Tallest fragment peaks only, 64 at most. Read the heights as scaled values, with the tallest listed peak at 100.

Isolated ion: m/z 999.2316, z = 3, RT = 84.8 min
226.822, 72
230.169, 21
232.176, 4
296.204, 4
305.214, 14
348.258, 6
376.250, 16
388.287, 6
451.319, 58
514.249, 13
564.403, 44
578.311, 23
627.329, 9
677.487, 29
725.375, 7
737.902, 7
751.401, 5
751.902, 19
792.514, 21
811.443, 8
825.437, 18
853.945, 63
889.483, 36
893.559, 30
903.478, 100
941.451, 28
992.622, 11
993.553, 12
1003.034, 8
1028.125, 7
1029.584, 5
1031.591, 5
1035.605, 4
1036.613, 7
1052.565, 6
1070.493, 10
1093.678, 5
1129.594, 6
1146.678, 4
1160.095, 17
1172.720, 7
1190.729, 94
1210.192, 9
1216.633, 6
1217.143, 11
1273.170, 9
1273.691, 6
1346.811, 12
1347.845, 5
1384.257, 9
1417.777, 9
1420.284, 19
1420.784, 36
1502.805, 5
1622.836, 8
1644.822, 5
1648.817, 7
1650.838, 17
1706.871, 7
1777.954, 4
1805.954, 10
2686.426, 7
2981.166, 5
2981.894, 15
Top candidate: [+304.2071]-ASDFTDEK[+304.2071]FGVPTVTDIIK[+304.2071], high
Mods: a TMTpro tag on the N-terminus, a TMTpro tag on K8 and a TMTpro tag on K19
Theoretical neutral mass: 2994.6735 Da
Error: -0.2 ppm
Bonds covered: 16 of 18
Identified fragments: {"451.319": "y1 +K[+304.2071]", "564.403": "y2 +I", "677.487": "y3 +I", "792.514": "y4 +D", "893.559": "y5 +T", "992.622": "y6 +V", "1093.678": "y7 +T", "1190.729": "y8 +P", "1346.811": "y10 +GV", "1028.125": "y13++ +EK[+304.2071]F", "376.250": "b1 +[+304.2071]-A", "578.311": "b3 +SD", "725.375": "b4 +F", "941.451": "b6 +TD", "1070.493": "b7 +E", "1502.805": "b8 +K[+304.2071]", "751.902": "b8++", "825.437": "b9++ +F", "1706.871": "b10 +G", "853.945": "b10++", "1805.954": "b11 +V", "903.478": "b11++", "1160.095": "b16++", "1216.633": "b17++ +I", "1273.170": "b18++ +I", "1172.720": "y8-H2O", "348.258": "a1", "1777.954": "a11", "993.553": "parent-NH3+++", "514.249": "int. PTVTD", "627.329": "int. PTVTDI", "305.214": "whole tag", "1217.143": "b17++ isotope"}

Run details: Cleavage enzyme: trypsin. Data acquired on Orbitrap Fusion Lumos.